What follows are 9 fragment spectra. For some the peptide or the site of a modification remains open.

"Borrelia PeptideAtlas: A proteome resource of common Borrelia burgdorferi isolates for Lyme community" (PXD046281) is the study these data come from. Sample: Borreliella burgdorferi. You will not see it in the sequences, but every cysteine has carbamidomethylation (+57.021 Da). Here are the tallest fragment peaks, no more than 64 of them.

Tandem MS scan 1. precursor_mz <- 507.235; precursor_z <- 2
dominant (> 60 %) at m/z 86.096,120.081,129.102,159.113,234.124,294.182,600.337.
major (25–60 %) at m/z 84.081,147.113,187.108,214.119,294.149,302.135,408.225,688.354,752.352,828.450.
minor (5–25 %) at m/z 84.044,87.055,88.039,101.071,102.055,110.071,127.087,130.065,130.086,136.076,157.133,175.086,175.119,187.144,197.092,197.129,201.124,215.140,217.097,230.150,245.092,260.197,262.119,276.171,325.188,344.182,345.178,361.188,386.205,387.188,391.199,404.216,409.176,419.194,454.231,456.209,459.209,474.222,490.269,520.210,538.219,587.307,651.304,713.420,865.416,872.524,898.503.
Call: NFTLEDM[Oxidation]K
Probability correct: 0.99
Explained intensity: 51%
Matched peaks:
120.08 → Imm-F
129.10 → y1-H2O+
234.12 → a2+
86.10 → Imm-L/I
688.35 → y6-CH4SO+
147.11 → y1+
752.35 → y6+
84.08 → Imm-K-NH3
294.15 → y2+
130.09 → y1-NH3+
262.12 → b2+
88.04 → Imm-D
651.30 → y5+
587.31 → y5-CH4SO+
538.22 → y4+
230.15 → y2-CH4SO+
409.18 → y3+
87.06 → a1+
474.22 → y4-CH4SO+
344.18 → internal-TLE
84.04 → Imm-E-H2O
102.06 → Imm-E
245.09 → b2-NH3+
520.21 → y4-H2O+
345.18 → y3-CH4SO+
459.21 → internal-TLED

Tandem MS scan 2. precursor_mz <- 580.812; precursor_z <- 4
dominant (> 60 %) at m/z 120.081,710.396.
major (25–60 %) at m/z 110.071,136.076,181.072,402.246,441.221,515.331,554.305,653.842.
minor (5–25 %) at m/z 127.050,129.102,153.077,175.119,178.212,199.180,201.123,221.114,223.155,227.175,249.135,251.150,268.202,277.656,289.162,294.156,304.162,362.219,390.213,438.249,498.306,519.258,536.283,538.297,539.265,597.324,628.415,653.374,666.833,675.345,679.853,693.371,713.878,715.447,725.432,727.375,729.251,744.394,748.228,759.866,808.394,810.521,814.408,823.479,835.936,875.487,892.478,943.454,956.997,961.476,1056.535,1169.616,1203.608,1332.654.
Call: [Acetyl]-HLLELISRDDNFLGVIHER at M+2
Probability correct: 0.98
Explained intensity: 45%
Matched peaks:
710.40 → y6+
120.08 → Imm-F
554.31 → y4+
441.22 → y3+
110.07 → Imm-H
175.12 → y1+
823.48 → y7+
251.15 → internal-IH
653.37 → y5+
277.66 → y4++
221.11 → y3++
199.18 → internal-LL-CO
957.00 → y16++
304.16 → y2+
835.94 → y14++
892.48 → y15++
223.16 → internal-IH-CO
693.37 → y6-NH3+
201.12 → internal-IS
227.18 → internal-LL

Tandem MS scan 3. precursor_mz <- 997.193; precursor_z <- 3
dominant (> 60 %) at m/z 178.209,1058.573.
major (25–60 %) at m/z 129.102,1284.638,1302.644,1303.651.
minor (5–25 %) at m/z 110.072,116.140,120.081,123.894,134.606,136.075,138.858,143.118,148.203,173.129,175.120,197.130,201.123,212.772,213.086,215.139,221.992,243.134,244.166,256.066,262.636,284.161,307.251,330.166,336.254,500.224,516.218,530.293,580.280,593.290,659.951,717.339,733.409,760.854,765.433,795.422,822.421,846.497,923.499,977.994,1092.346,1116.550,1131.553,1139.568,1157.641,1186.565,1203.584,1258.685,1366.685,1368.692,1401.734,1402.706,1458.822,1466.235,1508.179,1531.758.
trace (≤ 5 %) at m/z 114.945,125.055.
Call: no peptide assigned

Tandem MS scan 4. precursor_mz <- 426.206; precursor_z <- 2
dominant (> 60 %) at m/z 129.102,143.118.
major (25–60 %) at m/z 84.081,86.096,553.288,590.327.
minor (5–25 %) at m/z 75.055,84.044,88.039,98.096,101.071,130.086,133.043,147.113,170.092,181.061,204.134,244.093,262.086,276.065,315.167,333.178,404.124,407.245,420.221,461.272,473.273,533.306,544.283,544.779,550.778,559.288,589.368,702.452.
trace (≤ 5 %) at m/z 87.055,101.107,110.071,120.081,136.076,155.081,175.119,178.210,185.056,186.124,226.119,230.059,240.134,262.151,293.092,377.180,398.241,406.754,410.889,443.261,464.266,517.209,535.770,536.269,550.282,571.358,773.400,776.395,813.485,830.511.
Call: NM[Oxidation]GLSASR
Probability correct: 0.99
Explained intensity: 17%
Matched peaks:
86.10 → Imm-L/I
590.33 → y6+
420.22 → y4+
533.31 → y5+
262.09 → b2+
87.06 → a1+
175.12 → y1+
262.15 → y2+

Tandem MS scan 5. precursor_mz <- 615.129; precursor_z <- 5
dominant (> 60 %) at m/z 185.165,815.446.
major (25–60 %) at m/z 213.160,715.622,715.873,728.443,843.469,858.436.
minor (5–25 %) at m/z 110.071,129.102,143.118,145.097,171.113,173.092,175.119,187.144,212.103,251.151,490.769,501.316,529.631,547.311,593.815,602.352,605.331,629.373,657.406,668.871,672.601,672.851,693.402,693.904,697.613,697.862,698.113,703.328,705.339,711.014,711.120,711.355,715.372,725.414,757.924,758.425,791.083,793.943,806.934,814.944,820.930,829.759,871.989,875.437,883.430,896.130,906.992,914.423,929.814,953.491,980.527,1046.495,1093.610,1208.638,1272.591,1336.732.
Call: IVATISDLRCEPEHIKDLHDAGVNVIR at M+1
Probability correct: 0.99
Explained intensity: 45%
Matched peaks:
185.17 → a2+
843.47 → y8+
728.44 → y7+
213.16 → b2+
657.41 → y6+
896.13 → y23+++
547.31 → y10++
929.81 → y24+++
791.08 → y20+++
501.32 → y4+
980.53 → y9+
110.07 → Imm-H
490.77 → y9++
173.09 → internal-AT
145.10 → internal-AT-CO
668.87 → y12++
725.41 → y13++
1208.64 → y11+
175.12 → y1+
251.15 → internal-HI
1336.73 → y12+
143.12 → internal-VA-CO
906.99 → y16++
1093.61 → y10+
171.11 → internal-VA
529.63 → y14+++
793.94 → y14++
953.49 → y25+++

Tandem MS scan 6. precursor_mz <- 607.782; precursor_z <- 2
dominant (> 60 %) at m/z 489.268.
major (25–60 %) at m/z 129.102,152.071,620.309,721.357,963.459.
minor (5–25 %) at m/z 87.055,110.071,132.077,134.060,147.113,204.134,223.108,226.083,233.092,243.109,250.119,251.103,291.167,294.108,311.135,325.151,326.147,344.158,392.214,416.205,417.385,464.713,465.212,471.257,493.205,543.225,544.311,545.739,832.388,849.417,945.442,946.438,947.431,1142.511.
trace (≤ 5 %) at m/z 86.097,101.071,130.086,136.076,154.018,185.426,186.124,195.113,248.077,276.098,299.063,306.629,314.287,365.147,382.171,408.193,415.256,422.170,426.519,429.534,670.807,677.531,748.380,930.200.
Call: AYNQTM[Oxidation]PTSGK at M+1
Probability correct: 0.99
Explained intensity: 36%
Matched peaks:
489.27 → y5+
129.10 → y1-H2O+
291.17 → y3+
471.26 → y5-H2O+
204.13 → y2+
147.11 → y1+
392.21 → y4+
947.43 → b9-CH4SO+ 13C
87.06 → Imm-N
1142.51 → y10+
326.15 → internal-NQT-H2O
946.44 → b9-CH4SO+
344.16 → internal-NQT
101.07 → Imm-Q
186.12 → y2-H2O+
136.08 → Imm-Y
130.09 → y1-NH3+

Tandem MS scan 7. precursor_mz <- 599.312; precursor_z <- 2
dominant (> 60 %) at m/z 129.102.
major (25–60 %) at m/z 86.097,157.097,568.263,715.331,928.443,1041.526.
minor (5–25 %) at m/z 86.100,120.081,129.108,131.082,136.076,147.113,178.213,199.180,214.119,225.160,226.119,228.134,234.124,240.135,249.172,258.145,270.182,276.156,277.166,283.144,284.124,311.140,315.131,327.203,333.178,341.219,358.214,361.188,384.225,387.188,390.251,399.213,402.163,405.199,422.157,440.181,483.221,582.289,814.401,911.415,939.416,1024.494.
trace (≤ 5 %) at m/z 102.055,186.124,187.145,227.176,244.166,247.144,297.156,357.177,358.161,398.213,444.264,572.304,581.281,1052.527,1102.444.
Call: [Acetyl]-IINVFYEEK at M+1
Probability correct: 0.99
Explained intensity: 56%
Matched peaks:
129.10 → y1-H2O+
86.10 → Imm-L/I
928.44 → y7+
715.33 → y5+
568.26 → y4+
1041.53 → y8+
276.16 → y2+
405.20 → y3+
387.19 → y3-H2O+
120.08 → Imm-F
258.15 → y2-H2O+
147.11 → y1+
814.40 → y6+
327.20 → internal-INV
911.42 → y7-NH3+
440.18 → internal-FYE
361.19 → internal-NVF
1024.49 → y8-NH3+
136.08 → Imm-Y
422.16 → internal-YEE
102.06 → Imm-E

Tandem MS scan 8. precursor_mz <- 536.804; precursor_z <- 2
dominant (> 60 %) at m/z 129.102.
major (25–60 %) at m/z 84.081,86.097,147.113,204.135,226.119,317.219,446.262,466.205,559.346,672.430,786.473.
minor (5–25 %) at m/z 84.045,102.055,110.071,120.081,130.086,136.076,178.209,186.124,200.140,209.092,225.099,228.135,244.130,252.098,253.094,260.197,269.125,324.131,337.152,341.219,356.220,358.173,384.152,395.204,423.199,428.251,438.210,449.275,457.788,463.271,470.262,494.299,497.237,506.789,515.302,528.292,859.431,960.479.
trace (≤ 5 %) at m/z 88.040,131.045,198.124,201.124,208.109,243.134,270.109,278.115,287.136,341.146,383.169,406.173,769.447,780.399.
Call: [Acetyl]-DKNLIELGK at M+1
Probability correct: 0.90
Explained intensity: 60%
Matched peaks:
129.10 → y1-H2O+
786.47 → y7+
86.10 → Imm-L/I
204.14 → y2+
84.08 → Imm-K-NH3
317.22 → y3+
672.43 → y6+
446.26 → y4+
559.35 → y5+
147.11 → y1+
457.79 → y8++
428.25 → y4-H2O+
130.09 → y1-NH3+
186.12 → y2-H2O+
102.06 → Imm-E
84.05 → Imm-E-H2O
470.26 → internal-NLIE
341.22 → internal-NLI
356.22 → internal-LIE
449.28 → y8-NH3++
769.45 → y7-NH3+
88.04 → Imm-D

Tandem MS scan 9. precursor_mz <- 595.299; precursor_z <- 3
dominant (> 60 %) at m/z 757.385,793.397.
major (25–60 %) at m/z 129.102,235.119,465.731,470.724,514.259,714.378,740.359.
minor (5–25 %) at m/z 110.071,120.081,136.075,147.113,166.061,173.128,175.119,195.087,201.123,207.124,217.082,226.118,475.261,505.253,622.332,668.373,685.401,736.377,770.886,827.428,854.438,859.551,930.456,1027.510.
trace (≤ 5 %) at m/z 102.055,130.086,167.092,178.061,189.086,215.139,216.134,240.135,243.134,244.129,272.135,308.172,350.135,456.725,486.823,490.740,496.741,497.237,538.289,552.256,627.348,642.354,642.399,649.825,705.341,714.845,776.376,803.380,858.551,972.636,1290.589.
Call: [Acetyl]-SILERDPHGNFNVSR at M+1
Probability correct: 0.99
Explained intensity: 48%
Matched peaks:
793.40 → y7+
465.73 → y8++
514.26 → y9++
235.12 → internal-PH
110.07 → Imm-H
770.89 → y13++
195.09 → internal-HG
736.38 → y6+
505.25 → y9-H2O++
930.46 → y8+
120.08 → Imm-F
207.12 → internal-PH-CO
175.12 → y1+
1027.51 → y9+
622.33 → y5+
475.26 → y4+
827.43 → y14++
167.09 → internal-HG-CO
776.38 → y7-NH3+
456.73 → y8-H2O++
272.14 → internal-RD
243.13 → b2+
102.06 → a1+
705.34 → y12-H2O++
649.83 → y11++
215.14 → a2+